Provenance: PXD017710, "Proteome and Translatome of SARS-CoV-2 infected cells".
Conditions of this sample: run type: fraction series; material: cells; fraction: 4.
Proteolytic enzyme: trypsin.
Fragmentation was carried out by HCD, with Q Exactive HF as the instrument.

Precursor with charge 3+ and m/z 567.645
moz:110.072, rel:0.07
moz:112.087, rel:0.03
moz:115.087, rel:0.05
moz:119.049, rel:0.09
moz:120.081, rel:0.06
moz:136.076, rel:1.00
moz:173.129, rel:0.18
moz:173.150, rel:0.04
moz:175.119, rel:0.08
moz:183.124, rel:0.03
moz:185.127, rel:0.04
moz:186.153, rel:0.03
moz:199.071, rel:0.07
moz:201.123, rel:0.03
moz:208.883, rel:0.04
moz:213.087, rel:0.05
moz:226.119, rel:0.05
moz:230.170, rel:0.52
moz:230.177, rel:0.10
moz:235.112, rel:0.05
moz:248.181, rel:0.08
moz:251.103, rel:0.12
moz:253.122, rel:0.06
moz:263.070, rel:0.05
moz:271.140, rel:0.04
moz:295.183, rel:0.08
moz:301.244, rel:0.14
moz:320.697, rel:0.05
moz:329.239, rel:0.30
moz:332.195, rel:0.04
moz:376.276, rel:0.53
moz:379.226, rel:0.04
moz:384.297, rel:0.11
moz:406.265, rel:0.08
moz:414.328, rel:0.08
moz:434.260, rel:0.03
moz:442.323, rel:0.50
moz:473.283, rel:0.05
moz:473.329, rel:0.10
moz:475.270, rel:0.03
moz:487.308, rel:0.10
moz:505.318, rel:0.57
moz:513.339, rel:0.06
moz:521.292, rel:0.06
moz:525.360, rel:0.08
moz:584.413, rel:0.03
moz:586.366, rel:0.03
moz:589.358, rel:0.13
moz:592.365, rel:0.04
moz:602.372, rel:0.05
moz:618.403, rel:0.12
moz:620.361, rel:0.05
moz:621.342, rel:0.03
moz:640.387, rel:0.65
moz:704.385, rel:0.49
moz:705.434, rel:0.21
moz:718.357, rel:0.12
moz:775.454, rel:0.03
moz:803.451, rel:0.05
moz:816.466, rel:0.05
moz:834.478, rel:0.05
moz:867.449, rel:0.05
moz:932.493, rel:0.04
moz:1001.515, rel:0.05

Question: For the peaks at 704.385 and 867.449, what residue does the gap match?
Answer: The two peaks differ by 163.064; this matches tyrosine (Y), residue mass 163.063.

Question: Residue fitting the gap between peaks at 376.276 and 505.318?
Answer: Peak-to-peak difference 129.042; matches glutamate (E), residue mass 129.043.

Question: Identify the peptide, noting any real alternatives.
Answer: {"(tmt)-VIM(ox)DYESLEK(tmt)": 0.99}

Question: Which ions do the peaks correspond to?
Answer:
136.076  immonium Y
640.387  b_4-64
505.318  y_2
376.276  y_1
230.170  whole tag
442.323  b_2
704.385  b_4
329.239  b_1
705.434  y_4
173.129  internal SL-28
301.244  a_1
589.358  b_3
618.403  y_3
487.308  y_2-18
414.328  a_2
525.360  b_3-64
803.451  b_5-64
834.478  y_5
263.070  internal M(ox)D
867.449  b_5
816.466  y_5-18
932.493  b_6-64
201.123  internal SL

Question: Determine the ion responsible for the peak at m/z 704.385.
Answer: You are looking at b_4 at m/z 704.385, which corresponds to the first 4 residues (VIMD), charge 1+.

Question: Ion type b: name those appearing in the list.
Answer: b1, b2, b3, b4 and b5.